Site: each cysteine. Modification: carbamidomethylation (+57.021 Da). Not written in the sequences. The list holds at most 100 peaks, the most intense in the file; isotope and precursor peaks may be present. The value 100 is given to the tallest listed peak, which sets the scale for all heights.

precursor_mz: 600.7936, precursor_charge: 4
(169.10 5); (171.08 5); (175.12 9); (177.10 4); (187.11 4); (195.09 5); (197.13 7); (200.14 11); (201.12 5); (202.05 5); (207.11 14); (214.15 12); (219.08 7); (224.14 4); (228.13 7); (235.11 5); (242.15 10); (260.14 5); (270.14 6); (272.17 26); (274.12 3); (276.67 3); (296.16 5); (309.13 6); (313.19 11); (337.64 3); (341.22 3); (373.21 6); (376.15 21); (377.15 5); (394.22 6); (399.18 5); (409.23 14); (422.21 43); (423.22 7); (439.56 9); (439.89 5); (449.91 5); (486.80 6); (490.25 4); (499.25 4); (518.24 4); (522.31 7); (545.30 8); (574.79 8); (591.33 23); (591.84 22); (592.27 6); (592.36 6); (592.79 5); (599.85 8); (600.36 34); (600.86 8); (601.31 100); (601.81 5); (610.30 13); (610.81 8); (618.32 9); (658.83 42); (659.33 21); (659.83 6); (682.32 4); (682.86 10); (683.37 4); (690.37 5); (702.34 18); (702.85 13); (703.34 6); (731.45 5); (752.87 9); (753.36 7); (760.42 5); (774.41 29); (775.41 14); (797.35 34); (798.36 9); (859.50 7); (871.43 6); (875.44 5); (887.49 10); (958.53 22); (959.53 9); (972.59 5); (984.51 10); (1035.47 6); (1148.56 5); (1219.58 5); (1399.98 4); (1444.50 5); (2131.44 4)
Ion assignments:
- y1 +R, 175.12
- y2 +P, 272.17
- y3 +H, 409.23
- y4 +L, 522.31
- y6 +TH, 760.42
- y7 +D, 875.44
- y8 +C, 1035.47
- y8^2, 518.24
- y9 +L, 1148.56
- y9^2, 574.79
- y10 +A, 1219.58
- y10^2, 610.30
- y11^2 +P, 658.83
- y11^3, 439.56
- y12^2 +S, 702.34
- y13^2 +T, 752.87
- b2 +HG, 195.09
- b3 +N, 309.13
- b4 +L, 422.21
- b5^2 +P, 260.14
- b6 +Y, 682.32
- b7 +D, 797.35
- b7^2, 399.18
- b9^2 +VT, 499.25
- b9-H2O^2, 490.25
- a4, 394.22
- PA internal, 169.10
- NL-CO internal, 200.14
- VT internal, 201.12
- NL internal, 228.13
- LC internal, 274.12
- PYD internal, 376.15
- PYD internal 13C, 377.15
- b4 13C, 423.22
- y11^3 13C, 439.89
- y10^2 13C, 610.81
- y11^2 13C, 659.33
- y11^2 13C2, 659.83
- y12^2 13C, 702.85
- y12^2 13C2, 703.34
- y13^2 13C, 753.36
- b7 13C, 798.36
Call: HGNLPYDVTSPALCDTHLHPR [0.99]
Formula: C104H158N32O32S; Theoretical neutral mass: 2399.1441 Da; Intensity explained: 46%; Backbone bonds with an ion: 18 of 20; From protein: 2-oxoglutarate and iron-dependent oxygenase JMJD4 (JMJD4, Q9H9V9); Location: 223-243; Protein's organism: Homo sapiens; Neutral mass: 2399.145 Da; Stretches of unproven order: H1-G2, T16-H17

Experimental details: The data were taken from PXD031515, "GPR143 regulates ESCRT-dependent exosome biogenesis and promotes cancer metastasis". Taxonomy: Homo sapiens. The data come from Q Exactive.